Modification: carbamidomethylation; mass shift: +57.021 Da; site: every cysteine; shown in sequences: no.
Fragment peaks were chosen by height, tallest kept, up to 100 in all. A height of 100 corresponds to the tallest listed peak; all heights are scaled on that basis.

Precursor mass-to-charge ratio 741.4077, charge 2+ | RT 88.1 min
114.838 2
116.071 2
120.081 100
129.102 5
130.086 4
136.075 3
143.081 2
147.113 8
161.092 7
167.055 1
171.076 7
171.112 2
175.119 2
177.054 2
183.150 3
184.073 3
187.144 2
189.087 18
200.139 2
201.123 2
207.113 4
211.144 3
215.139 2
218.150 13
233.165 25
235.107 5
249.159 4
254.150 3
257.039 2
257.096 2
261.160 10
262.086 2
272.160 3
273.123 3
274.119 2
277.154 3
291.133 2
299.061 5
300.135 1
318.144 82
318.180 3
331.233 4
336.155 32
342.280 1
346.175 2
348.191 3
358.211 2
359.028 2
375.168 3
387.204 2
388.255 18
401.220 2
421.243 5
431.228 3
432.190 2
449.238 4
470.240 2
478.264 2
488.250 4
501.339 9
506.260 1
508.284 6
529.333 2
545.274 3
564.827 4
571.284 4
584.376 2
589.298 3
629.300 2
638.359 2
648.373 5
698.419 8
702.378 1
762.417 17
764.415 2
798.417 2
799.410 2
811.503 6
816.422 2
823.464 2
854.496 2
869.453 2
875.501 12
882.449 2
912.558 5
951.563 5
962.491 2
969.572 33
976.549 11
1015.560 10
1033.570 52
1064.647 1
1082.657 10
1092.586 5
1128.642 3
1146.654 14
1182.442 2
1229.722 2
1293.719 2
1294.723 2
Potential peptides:
1) TSFLGTLNM(+15.99)LGLAK, firm, 99%
Modifications: oxidation on M9 | Formula: C66H112N16O20S | Calculated mass: 1480.7960 Da | Matched intensity: 86% | Backbone bonds with an ion: 12 of 13 | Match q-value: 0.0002 | Species: Phaffia rhodozyma
Assigned peaks: 147.113 y1, 218.150 y2, 331.233 y3, 388.255 y4, 501.339 y5, 648.373 y6, 762.417 y7, 875.501 y8, 976.549 y9, 1033.570 y10, 1146.654 y11, 1293.719 y12, 189.087 b2, 336.155 b3, 449.238 b4, 506.260 b5, 129.102 y1-H2O, 130.086 y1-NH3, 200.139 y2-H2O, 201.123 y2-NH3, 584.376 y6-CH4SO, 698.419 y7-CH4SO, 811.503 y8-CH4SO, 969.572 y10-CH4SO, 1015.560 y10-H2O, 508.284 y10-H2O^2, 1082.657 y11-CH4SO, 1128.642 y11-H2O, 564.827 y11-H2O^2, 1229.722 y12-CH4SO, 638.359 y12-H2O^2, 171.076 b2-H2O, 318.144 b3-H2O, 431.228 b4-H2O, 488.250 b5-H2O, 589.298 b6-H2O, 702.378 b7-H2O, 816.422 b8-H2O, 161.092 a2, 421.243 a4, 478.264 a5, 171.112 LG internal, 187.144 TL-CO internal, 207.113 SF-CO internal, 215.139 TL internal, 233.165 FL-CO internal, 235.107 SF internal, 254.150 LGT-H2O internal, 261.160 FL internal, 262.086 NM(+15.99) internal, 272.160 LGT internal, 318.180 FLG internal, 348.191 SFL internal, 375.168 LNM(+15.99) internal, 432.190 NM(+15.99)LG internal, 120.081 F immonium, 1294.723 y12 13C

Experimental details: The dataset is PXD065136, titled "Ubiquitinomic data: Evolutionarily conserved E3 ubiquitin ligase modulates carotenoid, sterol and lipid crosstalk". This sample is of Phaffia rhodozyma origin. Sample details: strain: CBS 6938; material: cells; time: 12 h culture; extract: K-ε-GG ubiquitin remnant peptide enrichment. The digest was prepared with trypsin. Peptides were fragmented with HCD and the spectra were recorded on Q Exactive HF-X.